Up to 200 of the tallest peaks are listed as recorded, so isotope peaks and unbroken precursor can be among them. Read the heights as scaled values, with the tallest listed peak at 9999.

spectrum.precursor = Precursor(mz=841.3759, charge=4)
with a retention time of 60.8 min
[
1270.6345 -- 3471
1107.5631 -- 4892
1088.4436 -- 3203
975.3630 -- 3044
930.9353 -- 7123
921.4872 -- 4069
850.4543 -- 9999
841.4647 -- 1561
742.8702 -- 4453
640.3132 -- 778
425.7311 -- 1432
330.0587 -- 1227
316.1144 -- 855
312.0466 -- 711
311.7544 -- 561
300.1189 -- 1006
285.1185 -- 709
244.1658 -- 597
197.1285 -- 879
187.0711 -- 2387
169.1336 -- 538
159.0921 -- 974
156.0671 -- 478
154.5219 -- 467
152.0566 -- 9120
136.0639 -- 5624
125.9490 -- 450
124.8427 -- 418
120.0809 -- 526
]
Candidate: LRSY[+79.9663]EDMIGEEVPSDQYYWAPLAQHER, toss-up, 60%; LRS[+79.9663]YEDMIGEEVPSDQYYWAPLAQHER, long shot, 30%
The fragments leave the site open.
Protein match: Catenin delta-1 (CTNND1, O60716)
Residues: 318-344
Protein's organism: Homo sapiens
Measured neutral mass: 3361.474 Da
Fragment matches (best match):
- 640.3132: y5
- 850.4543: y7
- 425.7311: y7²⁺
- 921.4872: y8
- 1107.5631: y9
- 1270.6345: y10
- 930.9353: y15²⁺
- 975.3630: b7
- 1088.4436: b8
- 169.1336: VP-CO internal
- 187.0711: GE internal
- 197.1285: VP internal
- 300.1189: PSD internal
- 316.1144: GEE internal
- 159.0921: imm W

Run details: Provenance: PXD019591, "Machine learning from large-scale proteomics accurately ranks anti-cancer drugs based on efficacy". The sample was sourced from Homo sapiens. Protein digestion was performed with trypsin. Instrument = Q Exactive Plus.